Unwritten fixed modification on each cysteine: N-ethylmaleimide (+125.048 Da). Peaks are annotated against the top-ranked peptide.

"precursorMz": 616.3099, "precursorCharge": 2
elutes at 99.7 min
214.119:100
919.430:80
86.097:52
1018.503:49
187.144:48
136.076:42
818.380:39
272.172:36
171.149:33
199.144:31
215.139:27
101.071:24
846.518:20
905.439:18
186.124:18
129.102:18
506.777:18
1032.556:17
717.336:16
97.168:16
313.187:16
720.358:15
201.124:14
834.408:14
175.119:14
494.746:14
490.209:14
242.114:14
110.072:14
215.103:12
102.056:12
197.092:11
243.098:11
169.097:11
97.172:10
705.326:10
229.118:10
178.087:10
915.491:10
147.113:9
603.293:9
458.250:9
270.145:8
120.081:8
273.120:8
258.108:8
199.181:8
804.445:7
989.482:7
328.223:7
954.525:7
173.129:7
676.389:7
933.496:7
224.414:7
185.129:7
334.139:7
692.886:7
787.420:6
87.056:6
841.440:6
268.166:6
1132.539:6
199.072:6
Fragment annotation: 175.119 is y1; 490.209 is y3; 603.293 is y4; 717.336 is y5; 818.380 is y6; 919.430 is y7; 1018.503 is y8; 1132.539 is y9; 214.119 is b2; 313.187 is b3; 197.092 is b2-NH3; 186.124 is a2; 86.097 is imm L/I; 87.056 is imm N
Peptide call: VNVTTNISCR
P(correct): 99%
Runners-up: none in contention
Mods: only the fixed ones; Elemental formula: C50H86N16O18S; Calculated monoisotopic mass: 1230.6027 Da; Precursor mass error: +2.1 ppm; Matched intensity: 39%; Cleavages seen: 8 of 9; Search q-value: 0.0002; Species: Drosophila melanogaster; Order not fixed by the main ion series: S8-C9
Further peaks fit a co-eluting peptide: TIIANPM(+15.99)DTLK, charge 2, m/z 616.83; its peaks: 147.113 is y1; 215.139 is b2; 328.223 is b3; 720.358 is y6; 834.408 is y7; 905.439 is y8

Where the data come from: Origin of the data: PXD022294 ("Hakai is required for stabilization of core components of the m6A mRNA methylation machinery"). Sample source (organism): Drosophila melanogaster. The sample: strain: S2R+; material: cells; genotype: control knockdown (lacZ dsRNA). Digestion protease: trypsin. Instrument: Q Exactive Plus, HCD.